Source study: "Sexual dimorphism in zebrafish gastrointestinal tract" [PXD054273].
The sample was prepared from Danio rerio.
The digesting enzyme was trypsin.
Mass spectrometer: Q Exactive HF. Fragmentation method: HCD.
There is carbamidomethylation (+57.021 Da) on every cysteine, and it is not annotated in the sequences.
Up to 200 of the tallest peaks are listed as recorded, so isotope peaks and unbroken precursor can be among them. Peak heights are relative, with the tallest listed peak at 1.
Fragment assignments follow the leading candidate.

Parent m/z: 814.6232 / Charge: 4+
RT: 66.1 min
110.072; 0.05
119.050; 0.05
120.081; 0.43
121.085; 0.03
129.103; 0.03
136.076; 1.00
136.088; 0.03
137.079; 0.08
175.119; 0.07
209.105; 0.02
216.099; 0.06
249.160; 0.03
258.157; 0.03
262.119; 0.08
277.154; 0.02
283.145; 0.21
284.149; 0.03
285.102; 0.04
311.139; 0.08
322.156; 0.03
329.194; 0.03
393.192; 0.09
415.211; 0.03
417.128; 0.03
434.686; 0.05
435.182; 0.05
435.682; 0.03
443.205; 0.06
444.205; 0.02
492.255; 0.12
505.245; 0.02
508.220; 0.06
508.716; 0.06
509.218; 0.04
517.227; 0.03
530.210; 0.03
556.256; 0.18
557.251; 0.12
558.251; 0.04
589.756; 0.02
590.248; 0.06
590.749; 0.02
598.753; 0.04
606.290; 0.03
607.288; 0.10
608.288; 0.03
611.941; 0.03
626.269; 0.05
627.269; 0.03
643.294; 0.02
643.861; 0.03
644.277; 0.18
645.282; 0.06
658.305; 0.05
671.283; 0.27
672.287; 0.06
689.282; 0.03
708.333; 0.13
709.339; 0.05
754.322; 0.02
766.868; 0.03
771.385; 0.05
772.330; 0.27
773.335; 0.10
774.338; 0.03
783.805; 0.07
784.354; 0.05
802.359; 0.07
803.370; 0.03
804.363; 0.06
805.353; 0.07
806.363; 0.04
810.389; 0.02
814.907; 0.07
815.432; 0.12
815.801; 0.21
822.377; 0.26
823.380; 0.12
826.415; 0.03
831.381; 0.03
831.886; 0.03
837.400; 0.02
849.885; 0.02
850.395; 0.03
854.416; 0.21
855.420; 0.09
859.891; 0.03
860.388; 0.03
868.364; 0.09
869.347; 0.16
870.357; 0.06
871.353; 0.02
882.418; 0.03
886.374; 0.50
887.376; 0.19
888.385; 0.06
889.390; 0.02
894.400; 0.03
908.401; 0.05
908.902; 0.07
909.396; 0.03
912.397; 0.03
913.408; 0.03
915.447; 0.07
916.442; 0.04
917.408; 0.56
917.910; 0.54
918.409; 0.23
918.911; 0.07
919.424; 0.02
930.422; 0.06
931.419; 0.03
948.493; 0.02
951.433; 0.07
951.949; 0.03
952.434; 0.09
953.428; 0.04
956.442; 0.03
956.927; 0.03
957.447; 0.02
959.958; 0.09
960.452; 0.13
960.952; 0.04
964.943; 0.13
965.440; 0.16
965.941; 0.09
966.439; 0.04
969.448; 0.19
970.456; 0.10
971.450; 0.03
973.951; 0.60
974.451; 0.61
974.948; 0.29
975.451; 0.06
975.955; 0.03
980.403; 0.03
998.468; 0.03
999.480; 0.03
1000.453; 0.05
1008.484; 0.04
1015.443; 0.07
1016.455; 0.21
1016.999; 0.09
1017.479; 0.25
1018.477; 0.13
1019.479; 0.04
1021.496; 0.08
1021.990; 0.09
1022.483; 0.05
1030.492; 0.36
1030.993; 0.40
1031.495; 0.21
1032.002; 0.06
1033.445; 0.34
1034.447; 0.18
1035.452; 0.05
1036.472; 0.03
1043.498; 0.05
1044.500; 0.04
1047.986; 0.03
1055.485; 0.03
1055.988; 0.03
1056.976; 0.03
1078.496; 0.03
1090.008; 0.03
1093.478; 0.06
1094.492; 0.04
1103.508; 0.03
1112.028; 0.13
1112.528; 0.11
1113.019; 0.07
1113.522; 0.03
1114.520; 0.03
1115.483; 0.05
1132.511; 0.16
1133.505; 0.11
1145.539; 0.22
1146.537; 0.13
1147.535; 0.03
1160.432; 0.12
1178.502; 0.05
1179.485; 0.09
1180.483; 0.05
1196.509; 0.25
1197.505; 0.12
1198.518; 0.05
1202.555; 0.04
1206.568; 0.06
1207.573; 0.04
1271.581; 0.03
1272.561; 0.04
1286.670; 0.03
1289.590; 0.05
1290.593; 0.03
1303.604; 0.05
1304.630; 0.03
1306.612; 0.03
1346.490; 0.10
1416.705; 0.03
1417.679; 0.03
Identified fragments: imm. H at 110.072; imm. F at 120.081; imm. F 13C at 121.085; imm. Y at 136.076; imm. Y 13C at 137.079; y1 at 175.119; NT internal at 216.099; LY-CO internal at 249.160; y2-CH4SO at 258.157; FN internal at 262.119; LY internal at 277.154; YF-CO internal at 283.145; YF-CO internal 13C at 284.149; YF internal at 311.139; y2 at 322.156; y3-CH4SO at 329.194; y3 at 393.192; a4 at 415.211; DEGD internal at 417.128; y7-H2O++ at 434.686; y7-NH3++ at 435.182; y7-NH3++ 13C at 435.682; b4 at 443.205; b4 13C at 444.205; y4-CH4SO at 492.255; y8-H2O++ at 508.220; y8-NH3++ at 508.716; y8-NH3++ 13C at 509.218; y8++ at 517.227; y4 at 556.256; b5 at 557.251; b5 13C at 558.251; y9-H2O++ at 589.756; y9-NH3++ at 590.248; y9-NH3++ 13C at 590.749; y9++ at 598.753; y5-CH4SO at 607.288; y5-CH4SO 13C at 608.288; b17+++ at 611.941; b6-H2O at 626.269; b6-H2O 13C at 627.269; b6 at 644.277; b6 13C at 645.282; y5 at 671.283; y5 13C at 672.287; y6-CH4SO at 708.333; y6-CH4SO 13C at 709.339; y6-H2O at 754.322; b14++ at 766.868; y6 at 772.330; y6 13C at 773.335; y6 13C2 at 774.338; b15-H2O++ at 822.377; b15++ at 831.381; b15++ 13C at 831.886; b8-NH3 at 837.400; b8 at 854.416; b8 13C at 855.420; b16++ at 859.891; b16++ 13C at 860.388; y7-H2O at 868.364; y7-NH3 at 869.347; y7-NH3 13C at 870.357; y7-NH3 13C2 at 871.353; y7 at 886.374; y7 13C at 887.376; y7 13C2 at 888.385; y7 13C3 at 889.390; b17-H2O++ at 908.401; b17-NH3++ at 908.902; b17-NH3++ 13C at 909.396; b17++ at 917.408; b17++ 13C at 917.910; b17++ 13C2 at 918.409; b17++ 13C3 at 918.911; b18-H2O++ at 964.943; b18-H2O++ 13C at 965.440; b18-H2O++ 13C2 at 965.941; b18-H2O++ 13C3 at 966.439; y8-CH4SO at 969.448; y8-CH4SO 13C at 970.456; b18++ at 973.951; b18++ 13C at 974.451; b18++ 13C2 at 974.948; b18++ 13C3 at 975.451; b9-H2O at 999.480; b9-NH3 at 1000.453; y8-H2O at 1015.443; b9 at 1017.479; b9 13C at 1018.477; b9 13C2 at 1019.479; b19-H2O++ at 1021.496; b19-H2O++ 13C at 1021.990; b19-H2O++ 13C2 at 1022.483; b19++ at 1030.492; b19++ 13C at 1030.993; b19++ 13C2 at 1031.495; b19++ 13C3 at 1032.002; y8 at 1033.445; y8 13C at 1034.447; y8 13C2 at 1035.452; b20-NH3++ at 1103.508; b20++ at 1112.028; b20++ 13C at 1112.528; y9-CH4SO at 1132.511; y9-CH4SO 13C at 1133.505; b10 at 1145.539; b10 13C at 1146.537; b10 13C2 at 1147.535; y9-H2O at 1178.502; y9-NH3 at 1179.485; y9-NH3 13C at 1180.483; y9 at 1196.509; y9 13C at 1197.505; y9 13C2 at 1198.518; b11 at 1202.555; b12-H2O at 1271.581; b12-NH3 at 1272.561; b12 at 1289.590; b12 13C at 1290.593; y22++ at 1306.612; b13 at 1417.679
Leading candidate: FTGHNSPLYQGSKDEGDLIYFNTDYAM(ox)R
P(correct): 99%
Modified residues: oxidation on M27 | Monoisotopic mass: 3254.4615 Da | Bonds covered: 23 of 27 | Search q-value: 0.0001 | Species: Danio rerio | Neutral mass: 3254.464 Da